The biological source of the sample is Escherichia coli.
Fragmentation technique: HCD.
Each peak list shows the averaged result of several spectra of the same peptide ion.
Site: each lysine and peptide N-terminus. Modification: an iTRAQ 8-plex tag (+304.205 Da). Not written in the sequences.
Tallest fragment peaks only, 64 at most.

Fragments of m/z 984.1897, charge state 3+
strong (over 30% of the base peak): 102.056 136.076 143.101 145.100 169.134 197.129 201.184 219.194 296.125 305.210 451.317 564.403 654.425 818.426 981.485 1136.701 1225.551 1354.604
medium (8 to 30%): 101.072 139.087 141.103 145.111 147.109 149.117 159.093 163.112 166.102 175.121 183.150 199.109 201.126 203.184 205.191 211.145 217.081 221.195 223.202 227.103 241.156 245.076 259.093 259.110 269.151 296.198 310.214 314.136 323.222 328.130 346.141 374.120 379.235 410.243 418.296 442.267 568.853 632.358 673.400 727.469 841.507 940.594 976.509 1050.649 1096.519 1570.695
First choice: PTEGEYN(+0.98)EEFSLLPVVNYLK - very strong
Explained intensity: 44%; Protein match: Phosphoglycerate kinase (pgk, P0A799); Residues: 63-82; Protein's organism: Escherichia coli
Assignments: 102.056 [immonium E], 136.076 [immonium Y], 296.198 [internal-PVV], 305.210 [tag ion], 310.214 [internal-LPV], 374.120 [internal-N(+0.98)EE], 410.243 [internal-PVVN], 451.317 [y1+], 564.403 [y2+], 568.853 [y7++], 632.358 [b3+], 727.469 [y3+], 818.426 [b5+], 841.507 [y4+], 940.594 [y5+], 981.485 [b6+], 1096.519 [b7+], 1136.701 [y7+], 1225.551 [b8+], 1354.604 [b9+], 1570.695 [b11-H2O+]